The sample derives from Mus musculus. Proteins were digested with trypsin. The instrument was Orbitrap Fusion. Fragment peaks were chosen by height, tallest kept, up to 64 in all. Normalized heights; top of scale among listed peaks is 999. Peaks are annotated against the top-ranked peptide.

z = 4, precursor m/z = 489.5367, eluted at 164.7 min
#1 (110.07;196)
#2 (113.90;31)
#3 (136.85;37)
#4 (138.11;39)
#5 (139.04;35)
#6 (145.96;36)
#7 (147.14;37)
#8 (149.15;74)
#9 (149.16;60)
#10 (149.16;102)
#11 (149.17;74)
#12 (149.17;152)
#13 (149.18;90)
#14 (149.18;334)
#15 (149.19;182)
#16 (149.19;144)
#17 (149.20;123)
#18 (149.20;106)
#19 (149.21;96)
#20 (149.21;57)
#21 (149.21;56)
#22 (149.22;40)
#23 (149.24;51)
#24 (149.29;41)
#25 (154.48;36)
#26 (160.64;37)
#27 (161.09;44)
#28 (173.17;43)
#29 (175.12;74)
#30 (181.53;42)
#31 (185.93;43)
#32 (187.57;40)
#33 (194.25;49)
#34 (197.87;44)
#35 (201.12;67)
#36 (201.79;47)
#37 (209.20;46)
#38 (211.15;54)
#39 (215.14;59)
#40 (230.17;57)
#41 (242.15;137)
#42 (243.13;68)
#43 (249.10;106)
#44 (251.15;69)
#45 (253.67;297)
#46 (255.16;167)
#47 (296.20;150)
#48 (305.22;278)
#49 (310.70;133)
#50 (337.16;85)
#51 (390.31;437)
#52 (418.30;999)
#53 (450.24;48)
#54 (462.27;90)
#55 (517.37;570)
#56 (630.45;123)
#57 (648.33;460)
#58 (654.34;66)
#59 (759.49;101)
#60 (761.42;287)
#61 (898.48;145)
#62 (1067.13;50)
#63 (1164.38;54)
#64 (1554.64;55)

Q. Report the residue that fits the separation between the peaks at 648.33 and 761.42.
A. The gap equals 113.09 and corresponds to leucine or isoleucine (L/I), which has a residue mass of 113.08.

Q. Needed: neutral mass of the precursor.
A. The m/z less the proton mass (1.00728), all multiplied by 4, is 1954.118 Da.

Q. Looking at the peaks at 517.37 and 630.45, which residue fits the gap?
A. They sit 113.08 apart, and that matches leucine or isoleucine (L/I) (residue mass 113.08).

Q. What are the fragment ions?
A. immonium H 110.07, y1 175.12, internal-TV 201.12, internal-LE-28 215.14, internal-LE 243.13, internal-HL 251.15, tag ion 305.22, internal-AQH 337.16, a1 390.31, b1 418.30, internal-AQHL 450.24, y4 462.27, b2 517.37, b3 630.45, y6 648.33, y12-18^2+ 654.34, b4 759.49, y7 761.42, y8 898.48

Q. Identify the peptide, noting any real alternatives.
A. [TMTpro]-LVLEVAQHLGESTVR (confidence 99%)

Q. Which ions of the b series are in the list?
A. b1, b2, b3 and b4.

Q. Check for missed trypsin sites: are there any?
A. There are none.

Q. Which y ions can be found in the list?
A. y1, y4, y6, y7 and y8.